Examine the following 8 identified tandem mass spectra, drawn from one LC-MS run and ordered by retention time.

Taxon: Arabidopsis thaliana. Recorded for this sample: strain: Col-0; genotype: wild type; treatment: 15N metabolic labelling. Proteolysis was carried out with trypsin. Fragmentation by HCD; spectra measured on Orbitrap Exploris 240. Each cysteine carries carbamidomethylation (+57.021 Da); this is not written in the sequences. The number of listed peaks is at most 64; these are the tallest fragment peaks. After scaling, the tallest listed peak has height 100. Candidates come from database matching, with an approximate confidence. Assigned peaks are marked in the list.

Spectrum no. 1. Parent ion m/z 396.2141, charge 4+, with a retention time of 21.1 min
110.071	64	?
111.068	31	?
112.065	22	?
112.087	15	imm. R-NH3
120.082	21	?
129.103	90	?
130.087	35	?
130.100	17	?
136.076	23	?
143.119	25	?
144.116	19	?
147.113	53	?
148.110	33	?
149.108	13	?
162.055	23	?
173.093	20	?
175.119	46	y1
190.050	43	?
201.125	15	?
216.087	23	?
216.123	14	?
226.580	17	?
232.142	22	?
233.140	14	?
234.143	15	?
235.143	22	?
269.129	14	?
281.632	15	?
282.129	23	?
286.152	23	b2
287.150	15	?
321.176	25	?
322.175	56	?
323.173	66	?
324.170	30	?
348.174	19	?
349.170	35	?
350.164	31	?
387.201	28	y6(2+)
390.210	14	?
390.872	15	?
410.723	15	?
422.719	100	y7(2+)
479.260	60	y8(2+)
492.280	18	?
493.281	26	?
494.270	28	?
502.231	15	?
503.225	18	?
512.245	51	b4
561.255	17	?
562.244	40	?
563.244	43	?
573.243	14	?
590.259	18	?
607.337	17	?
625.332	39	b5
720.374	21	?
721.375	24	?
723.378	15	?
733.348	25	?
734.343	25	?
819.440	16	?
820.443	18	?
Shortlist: {"ERPELLAESPERR": "almost certain, 99%"}

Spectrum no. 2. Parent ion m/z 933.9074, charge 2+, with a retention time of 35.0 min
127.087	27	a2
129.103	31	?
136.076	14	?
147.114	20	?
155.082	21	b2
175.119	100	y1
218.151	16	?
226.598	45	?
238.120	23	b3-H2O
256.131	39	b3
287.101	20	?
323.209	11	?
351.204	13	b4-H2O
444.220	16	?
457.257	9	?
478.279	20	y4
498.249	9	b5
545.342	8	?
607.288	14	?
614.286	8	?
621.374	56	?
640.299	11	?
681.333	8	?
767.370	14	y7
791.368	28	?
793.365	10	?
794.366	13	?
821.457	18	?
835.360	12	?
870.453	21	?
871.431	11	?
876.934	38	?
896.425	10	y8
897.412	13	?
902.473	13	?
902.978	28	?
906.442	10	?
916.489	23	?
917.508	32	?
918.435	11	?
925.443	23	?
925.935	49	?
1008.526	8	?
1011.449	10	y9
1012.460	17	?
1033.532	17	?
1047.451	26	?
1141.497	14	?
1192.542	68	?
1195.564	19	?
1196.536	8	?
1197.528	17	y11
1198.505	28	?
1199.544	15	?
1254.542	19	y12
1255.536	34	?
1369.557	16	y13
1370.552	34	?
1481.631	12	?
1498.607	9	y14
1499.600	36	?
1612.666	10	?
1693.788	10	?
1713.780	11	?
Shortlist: {"GPTLEDGGEDESSDGFVR": "almost certain, 99%"}

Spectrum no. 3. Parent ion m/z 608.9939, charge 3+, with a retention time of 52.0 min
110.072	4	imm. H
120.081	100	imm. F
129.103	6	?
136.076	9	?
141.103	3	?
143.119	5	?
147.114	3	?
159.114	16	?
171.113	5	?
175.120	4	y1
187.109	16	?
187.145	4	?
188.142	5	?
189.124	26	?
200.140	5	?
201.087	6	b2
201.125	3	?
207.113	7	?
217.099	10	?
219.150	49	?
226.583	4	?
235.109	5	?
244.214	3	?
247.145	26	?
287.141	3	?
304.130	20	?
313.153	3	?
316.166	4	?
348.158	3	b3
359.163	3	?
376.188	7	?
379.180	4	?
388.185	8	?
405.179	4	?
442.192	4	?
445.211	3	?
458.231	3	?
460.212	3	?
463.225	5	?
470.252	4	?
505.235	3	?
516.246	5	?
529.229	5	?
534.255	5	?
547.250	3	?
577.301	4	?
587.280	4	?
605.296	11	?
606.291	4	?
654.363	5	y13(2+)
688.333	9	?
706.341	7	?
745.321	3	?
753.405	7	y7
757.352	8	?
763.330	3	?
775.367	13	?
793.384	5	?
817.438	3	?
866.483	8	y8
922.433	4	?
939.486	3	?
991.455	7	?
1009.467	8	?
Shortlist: {"EAFVAPSASVIGDVHIGR": "highly likely, 90%"}
Likely also present: FVESAATSFSVA (2+, m/z 608.30): y2 189.12, b2 247.15, b3 376.19, b4 463.23, b5 534.26, b6 605.30, b7 706.34

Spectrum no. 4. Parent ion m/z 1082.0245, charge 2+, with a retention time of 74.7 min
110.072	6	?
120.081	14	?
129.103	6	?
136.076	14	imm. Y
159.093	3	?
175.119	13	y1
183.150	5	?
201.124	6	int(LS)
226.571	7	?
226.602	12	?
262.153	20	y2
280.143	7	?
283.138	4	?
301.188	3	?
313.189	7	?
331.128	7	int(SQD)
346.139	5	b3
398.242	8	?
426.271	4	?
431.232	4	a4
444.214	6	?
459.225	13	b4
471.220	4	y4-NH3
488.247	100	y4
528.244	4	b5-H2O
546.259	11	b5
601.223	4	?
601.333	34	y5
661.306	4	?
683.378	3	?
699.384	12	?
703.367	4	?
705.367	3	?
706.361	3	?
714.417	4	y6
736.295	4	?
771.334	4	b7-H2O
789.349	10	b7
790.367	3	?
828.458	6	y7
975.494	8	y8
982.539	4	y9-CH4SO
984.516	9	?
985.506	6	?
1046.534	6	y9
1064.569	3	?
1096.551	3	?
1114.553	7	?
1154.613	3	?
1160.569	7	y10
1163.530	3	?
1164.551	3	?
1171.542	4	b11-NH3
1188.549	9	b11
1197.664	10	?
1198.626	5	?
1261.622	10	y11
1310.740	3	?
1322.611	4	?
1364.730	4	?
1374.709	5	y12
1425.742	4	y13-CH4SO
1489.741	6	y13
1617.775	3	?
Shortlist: {"[Gln->pyro-Glu]-QAYLSQDLTNAM[Oxidation]NILPESR": "almost certain, 99%"}

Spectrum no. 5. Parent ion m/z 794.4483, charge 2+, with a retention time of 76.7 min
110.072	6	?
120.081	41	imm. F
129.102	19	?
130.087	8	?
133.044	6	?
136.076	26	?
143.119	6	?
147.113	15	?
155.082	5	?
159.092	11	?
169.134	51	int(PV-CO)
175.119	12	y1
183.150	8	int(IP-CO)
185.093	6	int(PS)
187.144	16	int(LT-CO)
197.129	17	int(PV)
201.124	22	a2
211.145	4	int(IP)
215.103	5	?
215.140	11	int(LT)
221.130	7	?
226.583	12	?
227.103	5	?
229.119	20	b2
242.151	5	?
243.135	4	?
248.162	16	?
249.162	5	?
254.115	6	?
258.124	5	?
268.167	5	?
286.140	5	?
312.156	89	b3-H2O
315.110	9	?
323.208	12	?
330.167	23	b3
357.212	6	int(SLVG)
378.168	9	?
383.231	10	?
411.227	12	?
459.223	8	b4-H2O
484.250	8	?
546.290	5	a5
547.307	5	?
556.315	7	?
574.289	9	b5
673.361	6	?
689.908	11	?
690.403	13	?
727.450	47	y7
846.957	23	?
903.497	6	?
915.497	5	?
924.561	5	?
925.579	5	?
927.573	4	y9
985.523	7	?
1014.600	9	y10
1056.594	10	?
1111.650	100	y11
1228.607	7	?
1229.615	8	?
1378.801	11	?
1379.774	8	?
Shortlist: {"DLTFPSSIPVSLVGR": "almost certain, 99%"}

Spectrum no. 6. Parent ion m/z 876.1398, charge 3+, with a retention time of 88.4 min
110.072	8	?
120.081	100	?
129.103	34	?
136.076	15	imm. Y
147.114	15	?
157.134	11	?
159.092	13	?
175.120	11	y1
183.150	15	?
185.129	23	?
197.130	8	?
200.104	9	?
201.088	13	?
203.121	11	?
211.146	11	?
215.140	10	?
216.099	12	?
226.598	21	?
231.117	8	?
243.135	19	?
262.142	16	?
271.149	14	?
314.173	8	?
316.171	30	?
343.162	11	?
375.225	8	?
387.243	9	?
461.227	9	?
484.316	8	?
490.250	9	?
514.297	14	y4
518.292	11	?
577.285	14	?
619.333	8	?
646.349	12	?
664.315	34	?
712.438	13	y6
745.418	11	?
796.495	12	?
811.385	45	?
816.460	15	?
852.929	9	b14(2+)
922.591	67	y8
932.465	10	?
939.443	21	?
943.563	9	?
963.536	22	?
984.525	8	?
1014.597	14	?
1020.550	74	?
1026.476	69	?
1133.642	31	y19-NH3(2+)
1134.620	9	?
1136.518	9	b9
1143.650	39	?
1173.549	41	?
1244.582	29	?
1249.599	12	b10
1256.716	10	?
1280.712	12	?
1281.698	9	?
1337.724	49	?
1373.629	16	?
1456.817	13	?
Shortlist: {"IDDEYRVNMILDNLPLVVPIER": "highly likely, 90%"}
Likely also present: LKLELAQFAELEAFSQFSSDLDK (3+, m/z 877.12): y1 147.11, y2 262.14, y3 375.23, b4 484.32, y5 577.29, b7 796.50, y7 811.39, y8 939.44, b8 943.56, y9 1026.48, b10 1143.65, y10 1173.55, y11 1244.58, y12 1373.63, b13 1456.82

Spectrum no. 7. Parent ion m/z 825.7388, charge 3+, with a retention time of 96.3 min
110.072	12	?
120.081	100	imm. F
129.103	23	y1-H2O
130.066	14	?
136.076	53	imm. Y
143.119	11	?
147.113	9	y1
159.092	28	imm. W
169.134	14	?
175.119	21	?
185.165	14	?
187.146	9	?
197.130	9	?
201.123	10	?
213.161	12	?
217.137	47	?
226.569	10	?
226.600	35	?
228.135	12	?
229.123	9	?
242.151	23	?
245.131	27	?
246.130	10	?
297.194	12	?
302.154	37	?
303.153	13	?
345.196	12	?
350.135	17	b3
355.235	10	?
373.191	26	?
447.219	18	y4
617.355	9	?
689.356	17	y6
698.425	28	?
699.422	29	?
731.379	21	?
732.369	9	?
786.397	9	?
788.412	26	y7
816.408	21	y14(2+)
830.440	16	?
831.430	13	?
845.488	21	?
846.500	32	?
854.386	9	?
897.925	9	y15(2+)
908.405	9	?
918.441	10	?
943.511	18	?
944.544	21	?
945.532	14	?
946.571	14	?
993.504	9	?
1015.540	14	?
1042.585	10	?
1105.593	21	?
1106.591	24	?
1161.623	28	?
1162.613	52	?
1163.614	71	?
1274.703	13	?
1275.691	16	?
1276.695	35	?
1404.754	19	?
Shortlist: {"DAYAFLYPFGWQEVVIEGQDK": "highly likely, 90%"}

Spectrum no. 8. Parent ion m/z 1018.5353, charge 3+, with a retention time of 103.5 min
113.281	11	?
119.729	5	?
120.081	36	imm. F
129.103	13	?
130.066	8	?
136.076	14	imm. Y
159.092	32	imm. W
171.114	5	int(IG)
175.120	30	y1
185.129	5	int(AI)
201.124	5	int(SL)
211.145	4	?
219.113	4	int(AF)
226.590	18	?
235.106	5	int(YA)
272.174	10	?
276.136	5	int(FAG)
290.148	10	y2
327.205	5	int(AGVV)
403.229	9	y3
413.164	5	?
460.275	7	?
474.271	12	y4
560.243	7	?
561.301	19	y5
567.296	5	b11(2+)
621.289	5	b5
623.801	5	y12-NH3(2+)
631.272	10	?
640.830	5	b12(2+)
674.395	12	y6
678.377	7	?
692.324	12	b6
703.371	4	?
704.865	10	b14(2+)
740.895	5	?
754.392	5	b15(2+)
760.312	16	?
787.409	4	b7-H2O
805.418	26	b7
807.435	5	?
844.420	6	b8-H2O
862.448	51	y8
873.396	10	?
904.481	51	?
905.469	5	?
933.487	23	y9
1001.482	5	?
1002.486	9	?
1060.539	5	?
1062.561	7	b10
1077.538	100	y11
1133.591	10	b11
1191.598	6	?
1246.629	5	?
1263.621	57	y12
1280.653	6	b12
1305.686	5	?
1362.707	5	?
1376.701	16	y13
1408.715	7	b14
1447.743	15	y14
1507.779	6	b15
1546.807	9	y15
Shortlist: {"VDDKYAIGSLAFAGVVALWGSAGMISAIDR": "almost certain, 99%"}